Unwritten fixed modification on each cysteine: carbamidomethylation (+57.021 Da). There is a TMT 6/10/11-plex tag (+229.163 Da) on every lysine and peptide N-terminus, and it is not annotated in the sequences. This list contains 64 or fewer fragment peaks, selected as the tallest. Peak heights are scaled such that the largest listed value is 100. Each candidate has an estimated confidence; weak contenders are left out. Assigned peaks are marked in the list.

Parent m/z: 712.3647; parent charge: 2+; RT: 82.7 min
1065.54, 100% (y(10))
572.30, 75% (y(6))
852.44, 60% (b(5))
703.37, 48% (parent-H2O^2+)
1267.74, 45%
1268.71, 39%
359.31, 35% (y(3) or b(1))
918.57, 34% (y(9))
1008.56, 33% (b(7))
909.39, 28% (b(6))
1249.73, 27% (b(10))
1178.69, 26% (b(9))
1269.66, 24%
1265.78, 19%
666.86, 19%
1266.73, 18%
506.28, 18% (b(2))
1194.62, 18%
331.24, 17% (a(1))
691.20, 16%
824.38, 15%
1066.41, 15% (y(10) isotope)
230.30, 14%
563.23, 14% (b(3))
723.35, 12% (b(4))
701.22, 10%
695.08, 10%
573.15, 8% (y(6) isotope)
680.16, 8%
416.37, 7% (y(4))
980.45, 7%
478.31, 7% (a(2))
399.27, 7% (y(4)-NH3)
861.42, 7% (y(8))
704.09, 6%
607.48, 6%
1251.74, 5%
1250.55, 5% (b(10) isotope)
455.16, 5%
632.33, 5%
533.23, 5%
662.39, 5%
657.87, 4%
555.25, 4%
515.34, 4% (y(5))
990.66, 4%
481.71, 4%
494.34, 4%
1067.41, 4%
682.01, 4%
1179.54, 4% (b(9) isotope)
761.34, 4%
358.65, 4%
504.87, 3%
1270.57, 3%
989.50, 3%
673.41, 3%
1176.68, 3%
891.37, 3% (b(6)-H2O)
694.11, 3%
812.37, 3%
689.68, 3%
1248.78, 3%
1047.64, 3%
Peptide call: EFGCEGVGLAR
Confidence: confident, 99%
Modifications: only the fixed ones
Molecular formula: C58[13C]4H99N16[15N]O19S
Precursor error: +1.4 ppm
Matched intensity: 62%
Backbone bonds with an ion: 9 of 10
Protein: Pyruvate, phosphate dikinase (PPDK, A0SNX6)
Location: 546-556
Taxon: Paratrimastix pyriformis
Neutral mass: 1422.715 Da

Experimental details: Source species: Paratrimastix pyriformis. The sample: material: cells; tmt channels: differential centrifugation subcellular fractions (LOPIT). Protein digestion was performed with trypsin. Peptides were fragmented with CID and the spectra were recorded on Orbitrap Fusion. Fragments were measured at unit resolution, so match them within 0.5 m/z.